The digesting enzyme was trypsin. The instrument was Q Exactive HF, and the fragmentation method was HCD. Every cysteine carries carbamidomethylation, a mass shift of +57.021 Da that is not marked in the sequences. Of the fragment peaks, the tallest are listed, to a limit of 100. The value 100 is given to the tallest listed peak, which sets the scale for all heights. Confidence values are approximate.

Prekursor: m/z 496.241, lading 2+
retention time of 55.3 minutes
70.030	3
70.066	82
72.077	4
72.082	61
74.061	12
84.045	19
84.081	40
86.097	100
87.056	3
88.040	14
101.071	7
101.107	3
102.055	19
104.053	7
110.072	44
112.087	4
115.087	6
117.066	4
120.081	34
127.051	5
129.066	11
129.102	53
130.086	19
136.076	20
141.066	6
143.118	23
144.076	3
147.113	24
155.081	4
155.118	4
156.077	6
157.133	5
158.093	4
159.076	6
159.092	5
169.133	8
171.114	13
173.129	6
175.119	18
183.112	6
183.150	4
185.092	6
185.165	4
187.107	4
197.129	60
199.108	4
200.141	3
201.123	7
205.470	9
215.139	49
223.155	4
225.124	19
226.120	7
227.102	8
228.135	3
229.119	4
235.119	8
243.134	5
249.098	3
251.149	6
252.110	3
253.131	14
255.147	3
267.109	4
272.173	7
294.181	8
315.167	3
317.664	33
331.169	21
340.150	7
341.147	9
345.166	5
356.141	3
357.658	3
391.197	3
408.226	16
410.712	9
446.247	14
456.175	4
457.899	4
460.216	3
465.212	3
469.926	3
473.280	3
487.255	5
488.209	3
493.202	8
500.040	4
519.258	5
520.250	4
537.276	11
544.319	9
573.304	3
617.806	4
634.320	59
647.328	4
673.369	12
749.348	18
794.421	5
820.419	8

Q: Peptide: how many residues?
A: The peptide has 8 residues.

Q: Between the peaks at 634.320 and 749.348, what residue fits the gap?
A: Gap: 115.028 | Match: aspartate (D) | Residue mass: 115.027

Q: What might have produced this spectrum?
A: EIDPENFK
ID confidence: 99%

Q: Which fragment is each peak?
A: 70.066: immonium P | 84.045: immonium E-H2O | 84.081: immonium K-NH3 | 86.097: immonium L/I | 87.056: immonium N | 88.040: immonium D | 101.107: immonium K | 102.055: a1 | 120.081: immonium F | 129.102: y1-H2O | 130.086: y1-NH3 | 147.113: y1 | 199.108: int(PE-CO) | 201.123: int(ID-CO) | 215.139: a2 | 225.124: b2-H2O | 227.102: int(PE) | 229.119: int(ID) | 243.134: b2 | 294.181: y2 | 317.664: y5++ | 340.150: b3-H2O | 341.147: int(PEN) | 391.197: y3-NH3 | 408.226: y3 | 456.175: int(DPEN) | 519.258: y4-H2O | 634.320: y5 | 749.348: y6

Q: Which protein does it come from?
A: Small subunit processome component 20 homolog (UTP20, O75691), residues 2413 to 2420.

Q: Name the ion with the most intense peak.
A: The peak at m/z 86.097 is assigned to immonium L/I, which represents the immonium ion of leucine or isoleucine.

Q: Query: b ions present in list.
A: b2.